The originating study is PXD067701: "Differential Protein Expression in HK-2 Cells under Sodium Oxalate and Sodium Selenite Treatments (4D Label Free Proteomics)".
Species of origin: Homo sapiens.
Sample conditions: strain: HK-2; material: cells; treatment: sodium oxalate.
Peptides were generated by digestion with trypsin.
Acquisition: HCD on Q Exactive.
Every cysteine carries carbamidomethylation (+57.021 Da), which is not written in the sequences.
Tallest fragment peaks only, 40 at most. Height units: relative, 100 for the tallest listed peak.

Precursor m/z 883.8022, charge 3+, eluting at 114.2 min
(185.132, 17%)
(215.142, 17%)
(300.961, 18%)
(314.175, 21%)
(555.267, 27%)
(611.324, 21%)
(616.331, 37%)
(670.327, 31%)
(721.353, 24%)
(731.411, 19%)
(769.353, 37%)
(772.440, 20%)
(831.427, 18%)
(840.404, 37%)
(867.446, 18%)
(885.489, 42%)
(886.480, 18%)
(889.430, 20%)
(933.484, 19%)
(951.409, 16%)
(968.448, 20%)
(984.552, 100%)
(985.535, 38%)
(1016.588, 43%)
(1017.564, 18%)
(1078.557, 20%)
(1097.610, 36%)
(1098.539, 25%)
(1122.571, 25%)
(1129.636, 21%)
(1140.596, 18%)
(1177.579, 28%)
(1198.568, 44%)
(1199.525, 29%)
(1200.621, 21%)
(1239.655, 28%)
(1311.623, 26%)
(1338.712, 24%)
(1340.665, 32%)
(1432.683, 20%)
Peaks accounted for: 555.267 y4+, 769.353 y6+, 840.404 y7+, 968.448 y8+, 1311.623 y11+, 1140.596 b13+, 1239.655 b14+, 1338.712 b15+, 951.409 y8-NH3+, 867.446 b10-H2O+, 1122.571 b13-H2O+
Top hit: IGTSGGIGLEPGTVVITEQAVDTCFK
Assignment confidence: 0.90
Also possible: none found
Monoisotopic mass: 2648.3367 Da | Bond coverage: 7 of 25 | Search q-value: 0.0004 | Protein's organism: Homo sapiens | Order taken from the database: I1-T13, I16-E18, V21-D22, T23-K26